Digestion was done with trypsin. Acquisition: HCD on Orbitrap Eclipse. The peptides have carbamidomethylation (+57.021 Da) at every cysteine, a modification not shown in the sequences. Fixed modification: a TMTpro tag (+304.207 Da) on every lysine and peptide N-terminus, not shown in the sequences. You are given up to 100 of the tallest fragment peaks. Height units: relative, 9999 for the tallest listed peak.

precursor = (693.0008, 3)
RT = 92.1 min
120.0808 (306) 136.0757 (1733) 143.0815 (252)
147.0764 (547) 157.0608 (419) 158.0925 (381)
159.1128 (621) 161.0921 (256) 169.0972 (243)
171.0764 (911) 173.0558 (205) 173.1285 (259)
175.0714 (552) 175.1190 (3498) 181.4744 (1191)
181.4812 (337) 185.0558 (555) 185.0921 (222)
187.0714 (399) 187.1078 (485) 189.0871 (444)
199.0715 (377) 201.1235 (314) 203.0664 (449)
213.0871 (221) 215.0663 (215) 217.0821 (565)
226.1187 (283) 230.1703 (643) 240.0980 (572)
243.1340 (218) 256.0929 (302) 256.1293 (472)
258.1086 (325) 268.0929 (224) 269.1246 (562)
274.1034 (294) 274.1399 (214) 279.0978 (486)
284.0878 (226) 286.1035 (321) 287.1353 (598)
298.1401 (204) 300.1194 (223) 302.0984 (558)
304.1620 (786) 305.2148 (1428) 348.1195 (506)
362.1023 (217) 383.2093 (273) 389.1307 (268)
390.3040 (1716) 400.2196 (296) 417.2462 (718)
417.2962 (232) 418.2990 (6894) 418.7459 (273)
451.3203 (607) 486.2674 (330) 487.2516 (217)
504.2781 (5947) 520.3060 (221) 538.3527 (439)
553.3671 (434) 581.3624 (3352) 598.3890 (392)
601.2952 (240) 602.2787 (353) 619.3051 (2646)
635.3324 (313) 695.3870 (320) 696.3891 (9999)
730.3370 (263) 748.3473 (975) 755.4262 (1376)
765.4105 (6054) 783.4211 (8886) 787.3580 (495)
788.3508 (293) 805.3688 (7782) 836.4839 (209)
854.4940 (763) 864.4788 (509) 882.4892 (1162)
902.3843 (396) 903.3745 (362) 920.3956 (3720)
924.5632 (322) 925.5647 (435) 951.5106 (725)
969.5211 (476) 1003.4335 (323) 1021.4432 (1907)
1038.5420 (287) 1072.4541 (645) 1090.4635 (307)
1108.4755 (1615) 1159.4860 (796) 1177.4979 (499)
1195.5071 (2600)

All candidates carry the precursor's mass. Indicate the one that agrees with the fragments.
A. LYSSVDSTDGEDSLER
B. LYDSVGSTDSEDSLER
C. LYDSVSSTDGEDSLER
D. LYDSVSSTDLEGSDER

LYDSVSSTDGEDSLER, candidate C. Matching the b and y ions to the spectrum gives 15 for A, 12 for B, 17 for C and 13 for D.

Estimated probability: 0.99
Interpreted peaks: 136.08 (Y immonium); 147.08 (internal SS-CO); 157.06 (internal SS-H2O); 158.09 (y1-NH3); 159.11 (internal SV-CO); 161.09 (internal ST-CO); 169.10 (internal SV-H2O); 171.08 (internal ST-H2O); 173.06 (internal DG); 173.13 (internal SL-CO); 175.07 (internal SS); 175.12 (y1); 185.06 (internal DS-H2O); 187.07 (internal GE); 187.11 (internal SV); 189.09 (internal ST); 199.07 (internal TD-H2O); 201.12 (internal SL); 203.07 (internal DS); 217.08 (internal TD); 243.13 (internal LE); 256.09 (internal TDG-H2O); 256.13 (internal SVS-H2O); 274.10 (internal TDG); 274.14 (internal SVS); 279.10 (internal YD); 284.09 (internal DGE-H2O); 287.14 (y2-NH3); 302.10 (internal DGE); 304.16 (y2); 305.21 (whole tag); 389.13 (internal GEDS); 390.30 (a1); 400.22 (y3-NH3); 417.25 (y3); 418.30 (b1); 486.27 (y4-H2O); 487.25 (y4-NH3); 504.28 (y4); 553.37 (a2); 581.36 (b2); 601.30 (y5-H2O); 602.28 (y5-NH3); 619.31 (y5); 696.39 (b3); 730.34 (y6-H2O); 748.35 (y6); 755.43 (a4); 765.41 (b4-H2O); 783.42 (b4); 787.36 (y7-H2O); 805.37 (y7); 854.49 (a5); 864.48 (b5-H2O); 882.49 (b5); 902.38 (y8-H2O); 903.37 (y8-NH3); 920.40 (y8); 951.51 (b6-H2O); 969.52 (b6); 1003.43 (y9-H2O); 1021.44 (y9); 1038.54 (b7-H2O); 1090.46 (y10-H2O); 1108.48 (y10); 1177.50 (y11-H2O); 1195.51 (y11)